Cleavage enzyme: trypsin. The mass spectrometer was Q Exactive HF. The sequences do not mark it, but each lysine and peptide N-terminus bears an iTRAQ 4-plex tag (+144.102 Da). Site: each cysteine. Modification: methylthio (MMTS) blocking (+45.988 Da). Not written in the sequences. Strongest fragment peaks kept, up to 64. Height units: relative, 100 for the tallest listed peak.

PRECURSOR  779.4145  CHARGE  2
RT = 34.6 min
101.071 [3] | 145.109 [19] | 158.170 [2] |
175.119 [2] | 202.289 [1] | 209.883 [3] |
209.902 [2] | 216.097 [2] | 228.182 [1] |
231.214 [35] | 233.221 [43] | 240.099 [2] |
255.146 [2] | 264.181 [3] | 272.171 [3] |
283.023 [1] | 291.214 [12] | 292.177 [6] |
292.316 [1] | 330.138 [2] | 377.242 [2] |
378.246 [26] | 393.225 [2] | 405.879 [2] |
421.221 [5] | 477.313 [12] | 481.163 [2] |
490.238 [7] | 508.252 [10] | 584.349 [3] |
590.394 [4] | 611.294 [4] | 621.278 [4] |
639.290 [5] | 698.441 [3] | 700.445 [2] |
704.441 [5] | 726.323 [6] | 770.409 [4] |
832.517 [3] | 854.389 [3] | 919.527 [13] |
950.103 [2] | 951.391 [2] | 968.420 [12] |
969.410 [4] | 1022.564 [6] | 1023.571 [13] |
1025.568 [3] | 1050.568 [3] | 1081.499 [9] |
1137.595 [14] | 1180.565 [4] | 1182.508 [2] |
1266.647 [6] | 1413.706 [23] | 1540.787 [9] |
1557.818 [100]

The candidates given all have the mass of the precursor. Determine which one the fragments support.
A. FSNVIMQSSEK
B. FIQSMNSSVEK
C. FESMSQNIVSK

C fits best. Matched b and y ions per candidate: 3 for A, 3 for B and 18 for C.

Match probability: 99%
What each peak is: 101.071: Imm-Q | 145.109: tag ion | 264.181: a1 | 291.214: y1 | 292.177: b1 | 330.138: SQN internal | 378.246: y2 | 393.225: a2 | 421.221: b2 | 477.313: y3 | 490.238: b3-H2O | 508.252: b3 | 590.394: y4 | 611.294: a4 | 621.278: b4-H2O | 639.290: b4 | 704.441: y5 | 726.323: b5 | 770.409: p-H2O++ | 854.389: b6 | 919.527: y7 | 951.391: b7-NH3 | 968.420: b7 | 1050.568: y8 | 1081.499: b8 | 1137.595: y9 | 1180.565: b9 | 1266.647: y10 | 1557.818: p